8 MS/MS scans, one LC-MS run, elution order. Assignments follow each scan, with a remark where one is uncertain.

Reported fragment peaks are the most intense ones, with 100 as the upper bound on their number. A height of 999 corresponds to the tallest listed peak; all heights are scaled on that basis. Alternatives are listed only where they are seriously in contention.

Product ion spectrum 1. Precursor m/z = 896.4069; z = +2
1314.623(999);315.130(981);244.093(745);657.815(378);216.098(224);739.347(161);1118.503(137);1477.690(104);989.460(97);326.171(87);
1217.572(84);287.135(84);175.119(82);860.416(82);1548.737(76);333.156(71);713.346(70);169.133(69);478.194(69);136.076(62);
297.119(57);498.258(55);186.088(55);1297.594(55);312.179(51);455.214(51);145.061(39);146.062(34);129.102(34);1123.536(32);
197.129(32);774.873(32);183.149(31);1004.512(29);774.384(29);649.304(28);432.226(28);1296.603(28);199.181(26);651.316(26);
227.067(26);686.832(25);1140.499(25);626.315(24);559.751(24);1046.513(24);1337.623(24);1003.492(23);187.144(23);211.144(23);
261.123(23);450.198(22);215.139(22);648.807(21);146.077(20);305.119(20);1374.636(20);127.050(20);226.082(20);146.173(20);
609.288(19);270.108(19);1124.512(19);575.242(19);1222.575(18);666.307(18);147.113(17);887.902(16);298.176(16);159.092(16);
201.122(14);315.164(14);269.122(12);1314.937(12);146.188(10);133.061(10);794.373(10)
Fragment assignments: 175.119: y1 +R; 312.179: y2 +H; 498.258: y3 +W; 626.315: y4 +Q; 713.346: y5 +S; 860.416: y6 +F; 989.460: y7 +E; 1118.503: y8 +E; 559.751: y8^2+; 1217.572: y9 +V; 609.288: y9^2+; 1314.623: y10 +P; 657.815: y10^2+; 1477.690: y11 +Y; 739.347: y11^2+; 1548.737: y12 +A; 774.873: y12^2+; 244.093: b2 +(+57.02)-DA; 315.130: b3 +A; 478.194: b4 +Y; 575.242: b5 +P; 1296.603: y10-H2O; 1297.594: y10-NH3; 648.807: y10-H2O^2+; 649.304: y10-NH3^2+; 226.082: b2-H2O; 297.119: b3-H2O; 145.061: a1; 216.098: a2; 287.135: a3; 450.198: a4; 887.902: p-NH3^2+; 169.133: internal-PV-CO; 197.129: internal-PV; 261.123: internal-YP; 326.171: internal-PVE; 455.214: internal-PVEE; 136.076: imm. Y; 159.092: imm. W
Proposed peptide: (+57.02)-DAAYPVEEFSQWHR, 0.65

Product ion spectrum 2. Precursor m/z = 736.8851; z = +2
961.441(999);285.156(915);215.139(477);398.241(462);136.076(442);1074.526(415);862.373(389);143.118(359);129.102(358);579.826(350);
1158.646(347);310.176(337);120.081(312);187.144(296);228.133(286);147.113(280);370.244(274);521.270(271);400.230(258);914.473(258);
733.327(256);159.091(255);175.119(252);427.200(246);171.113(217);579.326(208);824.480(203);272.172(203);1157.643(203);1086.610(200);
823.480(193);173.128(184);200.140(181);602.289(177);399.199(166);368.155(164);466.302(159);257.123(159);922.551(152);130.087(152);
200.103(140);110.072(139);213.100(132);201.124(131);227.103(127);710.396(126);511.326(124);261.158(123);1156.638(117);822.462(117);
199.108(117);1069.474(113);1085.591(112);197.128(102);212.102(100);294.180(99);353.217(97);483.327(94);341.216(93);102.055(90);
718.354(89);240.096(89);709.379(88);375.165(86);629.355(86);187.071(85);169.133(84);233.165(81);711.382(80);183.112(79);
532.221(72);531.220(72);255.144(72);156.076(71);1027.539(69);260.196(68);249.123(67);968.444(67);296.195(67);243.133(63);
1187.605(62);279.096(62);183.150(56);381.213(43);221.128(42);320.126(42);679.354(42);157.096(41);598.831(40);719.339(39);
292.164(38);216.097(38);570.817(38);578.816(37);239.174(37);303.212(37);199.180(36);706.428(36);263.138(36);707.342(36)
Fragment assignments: 175.119: y1 +R; 272.172: y2 +P; 400.230: y3 +Q; 602.289: y5 +SD; 733.327: y6 +M; 862.373: y7 +E; 961.441: y8 +V; 1074.526: y9 +I; 1187.605: y10 +L; 171.113: b2 +GL; 285.156: b3 +N; 398.241: b4 +L; 511.326: b5 +I; 255.144: y2-NH3; 381.213: b4-NH3; 143.118: a2; 370.244: a4; 483.327: a5; 341.216: internal-LNL; 102.055: imm. E
Proposed peptide: GLNLIVEMSDQPR via the M+1 peak, 0.99
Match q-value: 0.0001

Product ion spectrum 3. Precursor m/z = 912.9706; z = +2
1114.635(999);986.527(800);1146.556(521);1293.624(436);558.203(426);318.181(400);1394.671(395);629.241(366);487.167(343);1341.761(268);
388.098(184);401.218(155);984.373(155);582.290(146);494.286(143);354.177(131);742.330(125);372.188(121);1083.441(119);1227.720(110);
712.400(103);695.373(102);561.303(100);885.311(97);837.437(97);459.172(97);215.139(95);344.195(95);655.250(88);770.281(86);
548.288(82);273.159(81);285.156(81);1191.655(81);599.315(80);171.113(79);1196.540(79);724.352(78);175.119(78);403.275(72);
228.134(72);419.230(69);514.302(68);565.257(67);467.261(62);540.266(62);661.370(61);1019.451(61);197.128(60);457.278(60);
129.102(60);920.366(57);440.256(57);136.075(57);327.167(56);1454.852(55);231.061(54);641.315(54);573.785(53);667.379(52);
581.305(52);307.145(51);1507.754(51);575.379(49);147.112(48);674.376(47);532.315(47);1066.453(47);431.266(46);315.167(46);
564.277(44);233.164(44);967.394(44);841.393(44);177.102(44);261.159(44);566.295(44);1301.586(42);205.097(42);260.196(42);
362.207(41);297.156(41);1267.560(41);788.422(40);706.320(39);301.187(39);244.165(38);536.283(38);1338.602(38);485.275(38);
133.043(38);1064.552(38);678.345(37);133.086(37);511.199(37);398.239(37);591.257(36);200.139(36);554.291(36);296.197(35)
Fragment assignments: 175.119: y1 +R; 561.303: y5; 674.376: y6 +L; 788.422: y7 +N; 986.527: y9 +PT; 1146.556: y10 +C(+57.02); 573.785: y10^2+; 1293.624: y11 +F; 1394.671: y12 +T; 1507.754: y13 +L; 171.113: b2 +LG; 318.181: b3 +F; 431.266: b4 +L; 532.315: b5 +T; 514.302: b5-H2O; 661.370: b6-H2O; 285.156: internal-NLG; 344.195: internal-FLT-H2O; 362.207: internal-FLT; 419.230: internal-GFLT; 133.043: imm. C(cam)
Proposed peptide: LGFLTFC(+57.02)PTNLGT(+27.99)TVR, 0.40 or LGFLTFC(+57.02)PTNLGTT(+27.99)VR, 0.40
The fragments leave the site open.

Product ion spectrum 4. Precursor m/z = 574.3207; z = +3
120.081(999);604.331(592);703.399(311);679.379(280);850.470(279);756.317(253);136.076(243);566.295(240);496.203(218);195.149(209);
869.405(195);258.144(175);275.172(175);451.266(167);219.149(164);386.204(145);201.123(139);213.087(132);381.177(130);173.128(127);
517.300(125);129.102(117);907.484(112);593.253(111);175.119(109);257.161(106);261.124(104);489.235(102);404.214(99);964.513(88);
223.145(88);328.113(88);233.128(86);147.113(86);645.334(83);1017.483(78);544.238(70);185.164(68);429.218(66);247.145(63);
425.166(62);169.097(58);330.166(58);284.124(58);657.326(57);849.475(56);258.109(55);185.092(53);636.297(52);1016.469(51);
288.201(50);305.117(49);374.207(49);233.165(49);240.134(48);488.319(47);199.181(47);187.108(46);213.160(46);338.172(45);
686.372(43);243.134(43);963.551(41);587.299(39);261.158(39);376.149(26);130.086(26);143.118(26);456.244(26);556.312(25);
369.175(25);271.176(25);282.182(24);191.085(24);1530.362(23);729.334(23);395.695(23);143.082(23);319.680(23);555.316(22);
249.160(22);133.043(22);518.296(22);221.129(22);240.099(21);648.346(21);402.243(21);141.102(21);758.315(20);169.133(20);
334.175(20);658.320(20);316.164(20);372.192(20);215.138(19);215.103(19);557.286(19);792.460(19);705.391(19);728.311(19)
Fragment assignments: 175.119: y1 +R; 288.201: y2 +I; 451.266: y3 +Y; 566.295: y4 +D; 679.379: y5 +I; 792.460: y6 +I; 849.475: y7 +G; 964.513: y8 +D; 213.160: b2 +VL; 456.244: b4 +EN; 555.316: b5 +V; 271.176: y2-NH3; 195.149: b2-H2O; 185.164: a2; 136.076: imm. Y
Proposed peptide: VLENVTVDGIIDYIR via the M+2 peak, 0.99
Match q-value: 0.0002

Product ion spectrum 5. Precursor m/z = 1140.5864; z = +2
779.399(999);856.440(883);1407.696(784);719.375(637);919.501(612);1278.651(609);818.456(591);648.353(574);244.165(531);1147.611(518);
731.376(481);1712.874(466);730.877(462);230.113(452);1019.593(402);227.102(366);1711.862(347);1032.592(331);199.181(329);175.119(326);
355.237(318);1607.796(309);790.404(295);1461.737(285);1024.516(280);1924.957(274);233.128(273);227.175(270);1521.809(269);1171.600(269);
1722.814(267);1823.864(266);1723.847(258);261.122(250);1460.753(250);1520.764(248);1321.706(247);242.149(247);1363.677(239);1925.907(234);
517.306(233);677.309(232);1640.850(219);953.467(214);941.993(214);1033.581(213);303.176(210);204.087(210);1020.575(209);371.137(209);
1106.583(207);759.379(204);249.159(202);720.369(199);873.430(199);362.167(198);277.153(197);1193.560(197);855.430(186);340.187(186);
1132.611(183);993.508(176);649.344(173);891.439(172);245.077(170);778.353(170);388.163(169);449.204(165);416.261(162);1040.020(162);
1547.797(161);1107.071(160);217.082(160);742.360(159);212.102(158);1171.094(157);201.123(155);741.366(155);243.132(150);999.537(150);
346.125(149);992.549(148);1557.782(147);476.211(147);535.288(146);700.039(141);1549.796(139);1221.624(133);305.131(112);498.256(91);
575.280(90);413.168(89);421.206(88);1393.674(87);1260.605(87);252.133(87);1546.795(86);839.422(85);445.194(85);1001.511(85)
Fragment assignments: 175.119: y1 +R; 303.176: y2 +Q; 416.261: y3 +L; 517.306: y4 +T; 648.353: y5 +M; 818.456: y7 +GI; 919.501: y8 +T; 1032.592: y9 +L; 1147.611: y10 +D; 1278.651: y11 +M; 1407.696: y12 +E; 1520.764: y13 +L; 1607.796: y14 +S; 1722.814: y15 +D; 1823.864: y16 +T; 1924.957: y17 +T; 227.175: b2 +IL; 355.237: b3 +Q; 759.379: b7; 1001.511: b9 +LE; 1461.737: b13; 741.366: b7-H2O; 742.360: b7-NH3; 855.430: b8-NH3; 199.181: a2; 445.194: internal-DSLE; 856.440: b8-NH3 M+1
Proposed peptide: ILQTTDSLEMDLTGIMTLQR via the M+1 peak, 0.99
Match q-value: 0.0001

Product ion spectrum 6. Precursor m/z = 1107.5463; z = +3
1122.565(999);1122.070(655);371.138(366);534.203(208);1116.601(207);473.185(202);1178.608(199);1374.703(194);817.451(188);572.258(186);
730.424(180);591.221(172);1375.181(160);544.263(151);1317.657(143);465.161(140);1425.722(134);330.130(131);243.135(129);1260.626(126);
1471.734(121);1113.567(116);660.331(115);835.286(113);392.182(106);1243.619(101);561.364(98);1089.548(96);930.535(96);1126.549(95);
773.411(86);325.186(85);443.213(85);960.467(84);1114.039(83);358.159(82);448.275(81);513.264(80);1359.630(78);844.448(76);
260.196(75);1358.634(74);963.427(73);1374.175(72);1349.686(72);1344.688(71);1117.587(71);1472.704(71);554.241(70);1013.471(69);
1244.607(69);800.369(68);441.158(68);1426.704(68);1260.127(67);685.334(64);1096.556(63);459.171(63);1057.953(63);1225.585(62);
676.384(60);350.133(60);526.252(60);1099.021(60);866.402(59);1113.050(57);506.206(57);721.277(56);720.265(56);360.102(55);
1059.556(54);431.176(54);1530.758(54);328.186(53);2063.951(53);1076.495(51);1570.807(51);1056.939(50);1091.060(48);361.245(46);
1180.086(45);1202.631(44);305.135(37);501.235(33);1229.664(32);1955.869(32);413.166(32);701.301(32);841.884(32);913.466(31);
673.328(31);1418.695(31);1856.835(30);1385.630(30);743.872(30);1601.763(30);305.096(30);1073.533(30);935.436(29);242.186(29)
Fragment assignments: 260.196: y2 +LK; 361.245: y3 +T; 448.275: y4 +S; 561.364: y5 +I; 676.384: y6 +D; 1243.619: y11; 1358.634: y12 +D; 1471.734: y13 +L; 1570.807: y14 +V; 1073.533: y19^2+; 1122.070: y20^2+ +P; 1178.608: y21^2+ +L; 1260.127: y22^2+ +Y; 1317.657: y23^2+ +D; 1374.175: y24^2+ +L; 243.135: b2 +LE; 358.159: b3 +D; 473.185: b4 +D; 572.258: b5 +V; 685.334: b6 +L; 800.369: b7 +D; 963.427: b8 +Y; 1076.495: b9 +L; 1601.763: b14; 242.186: y2-H2O; 773.411: y7-H2O; 1089.548: y10-NH3; 1225.585: y11-H2O; 1113.050: y20-H2O^2+; 1113.567: y20-NH3^2+; 1472.704: y26-NH3^2+; 554.241: b5-H2O; 544.263: a5; 935.436: a8; 325.186: internal-LPN; 328.186: internal-DVL; 330.130: internal-DDV; 360.102: internal-EDD; 392.182: internal-LDY; 431.176: internal-SEVD; 443.213: internal-DDVL; 459.171: internal-EDDV; 673.328: internal-PNLSNF; 1122.565: y20^2+ M+1; 1260.626: y22^2+ M+1; 1359.630: y12 M+1
Proposed peptide: LEDDVLDYLPNLSNFVLDHSEVDDISTLK via the M+2 peak, 0.99
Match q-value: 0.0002

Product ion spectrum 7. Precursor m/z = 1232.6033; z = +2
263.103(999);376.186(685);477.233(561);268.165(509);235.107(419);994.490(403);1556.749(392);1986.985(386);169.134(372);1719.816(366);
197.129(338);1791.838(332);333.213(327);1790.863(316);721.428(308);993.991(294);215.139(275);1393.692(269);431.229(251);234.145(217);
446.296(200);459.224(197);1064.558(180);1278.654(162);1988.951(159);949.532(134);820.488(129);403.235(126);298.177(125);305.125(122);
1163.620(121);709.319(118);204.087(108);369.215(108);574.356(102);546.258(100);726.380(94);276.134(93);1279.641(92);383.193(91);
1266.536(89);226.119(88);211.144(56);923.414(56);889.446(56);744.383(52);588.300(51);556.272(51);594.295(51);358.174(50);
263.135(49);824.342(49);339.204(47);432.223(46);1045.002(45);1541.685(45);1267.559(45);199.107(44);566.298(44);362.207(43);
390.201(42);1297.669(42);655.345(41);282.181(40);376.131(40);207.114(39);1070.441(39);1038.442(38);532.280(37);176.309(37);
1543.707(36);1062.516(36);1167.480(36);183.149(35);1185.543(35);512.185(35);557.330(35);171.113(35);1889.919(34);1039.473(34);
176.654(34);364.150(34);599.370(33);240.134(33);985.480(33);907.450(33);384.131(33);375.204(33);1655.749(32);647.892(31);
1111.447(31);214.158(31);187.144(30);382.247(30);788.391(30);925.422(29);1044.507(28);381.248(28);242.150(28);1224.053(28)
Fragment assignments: 234.145: y2 +SK; 333.213: y3 +V; 446.296: y4 +I; 574.356: y5 +Q; 721.428: y6 +F; 820.488: y7 +V; 949.532: y8 +E; 1064.558: y9 +D; 1163.620: y10 +V; 1278.654: y11 +D; 1393.692: y12 +D; 1556.749: y13 +Y; 1719.816: y14 +Y; 1790.863: y15 +A; 1889.919: y16 +V; 1986.985: y17 +P; 993.991: y17^2+; 1044.507: y18^2+ +T; 263.103: b2 +DF; 376.186: b3 +L; 477.233: b4 +T; 744.383: b7 +PVA; 907.450: b8 +Y; 1185.543: b10 +YD; 557.330: y5-NH3; 985.480: y17-NH3^2+; 358.174: b3-H2O; 459.224: b4-H2O; 556.272: b5-H2O; 655.345: b6-H2O; 726.380: b7-H2O; 889.446: b8-H2O; 235.107: a2; 169.134: internal-PV-CO; 171.113: internal-VA; 187.144: internal-LT-CO; 197.129: internal-PV; 199.107: internal-TP; 215.139: internal-LT; 242.150: internal-QI; 268.165: internal-PVA; 276.134: internal-FQ; 298.177: internal-TPV; 362.207: internal-FLT; 369.215: internal-TPVA; 375.204: internal-VFQ; 431.229: internal-PVAY; 594.295: internal-PVAYY; 709.319: internal-PVAYYD; 994.490: y17^2+ M+1; 1045.002: y18^2+ M+1
Proposed peptide: DFLTPVAYYDDVDEVFQIVSK via the M+1 peak, 0.99
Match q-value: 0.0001

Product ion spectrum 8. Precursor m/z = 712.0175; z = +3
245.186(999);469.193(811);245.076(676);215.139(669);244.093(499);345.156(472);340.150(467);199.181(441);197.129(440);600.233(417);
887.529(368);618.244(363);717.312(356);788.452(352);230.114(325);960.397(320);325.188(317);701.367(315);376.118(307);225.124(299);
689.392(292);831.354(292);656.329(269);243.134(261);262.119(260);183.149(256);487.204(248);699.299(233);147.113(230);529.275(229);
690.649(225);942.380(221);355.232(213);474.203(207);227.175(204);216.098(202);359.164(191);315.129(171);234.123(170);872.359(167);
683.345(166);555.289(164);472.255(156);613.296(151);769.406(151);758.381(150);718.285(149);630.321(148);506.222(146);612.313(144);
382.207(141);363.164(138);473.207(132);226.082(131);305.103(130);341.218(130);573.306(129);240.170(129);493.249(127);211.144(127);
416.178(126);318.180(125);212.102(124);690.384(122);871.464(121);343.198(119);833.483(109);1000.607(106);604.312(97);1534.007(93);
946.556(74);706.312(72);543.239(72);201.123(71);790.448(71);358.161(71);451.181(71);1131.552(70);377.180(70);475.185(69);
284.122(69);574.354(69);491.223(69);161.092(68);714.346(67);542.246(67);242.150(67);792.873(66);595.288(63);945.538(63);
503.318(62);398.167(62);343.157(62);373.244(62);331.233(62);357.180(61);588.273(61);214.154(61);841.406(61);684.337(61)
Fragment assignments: 245.186: y2 +LL; 373.244: y3 +Q; 945.538: y8; 243.134: b2 +EL; 358.161: b3 +D; 487.204: b4 +E; 618.244: b5 +M; 717.312: b6 +V; 831.354: b7 +N; 960.397: b8 +E; 227.175: y2-H2O; 355.232: y3-H2O; 225.124: b2-H2O; 340.150: b3-H2O; 469.193: b4-H2O; 600.233: b5-H2O; 699.299: b6-H2O; 942.380: b8-H2O; 215.139: a2; 212.102: internal-ATG-H2O; 230.114: internal-ATG; 315.129: internal-NEA; 325.188: internal-PIN; 343.198: internal-TQL; 345.156: internal-MVN; 363.164: internal-NFT; 376.118: internal-DEM; 377.180: internal-FTQ; 382.207: internal-GPIN; 416.178: internal-NEAT; 472.255: internal-PINF; 474.203: internal-EMVN; 475.185: internal-DEMV; 491.223: internal-NFTQ; 573.306: internal-PINFT
Proposed peptide: ELDEMVNEATGPINFTQLL, 0.99
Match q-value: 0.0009 | Specificity: one end was not made by the enzyme

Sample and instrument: The sample is from Psylliodes chrysocephalus. Whole bodies of four females pooled, urea/thiourea extraction, chloroform/methanol precipitation, trypsin digestion in RapiGest, C18 StageTip cleanup; nano-LC reversed phase on Q Exactive HF, data-dependent top-10 HCD, label-free quantification in MaxQuant. The sample: material: whole body, adult females (pool of 4). Enzyme used for proteolysis: trypsin. How were the ions fragmented? By HCD.